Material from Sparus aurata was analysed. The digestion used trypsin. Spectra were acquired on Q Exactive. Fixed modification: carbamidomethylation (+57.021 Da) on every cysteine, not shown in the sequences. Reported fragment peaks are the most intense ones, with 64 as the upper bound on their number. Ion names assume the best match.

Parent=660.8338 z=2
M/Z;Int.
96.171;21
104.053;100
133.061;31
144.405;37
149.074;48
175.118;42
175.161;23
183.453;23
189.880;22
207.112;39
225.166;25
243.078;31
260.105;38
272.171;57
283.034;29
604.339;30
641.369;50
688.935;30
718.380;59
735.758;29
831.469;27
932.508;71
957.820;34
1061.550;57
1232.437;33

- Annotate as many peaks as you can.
  - 104.053: imm(M)
- 175.118: y1
- 243.078: b2-NH3
- 260.105: b2
- 604.339: y5
- 718.380: y6
- 831.469: y7
- 932.508: y8
- 1061.550: y9

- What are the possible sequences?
  MQETLNNITTR
How sure: 0.99
Next best: none in contention

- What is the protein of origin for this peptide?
  Spartin (SPART, A0A671VAP1), residues 82 to 92.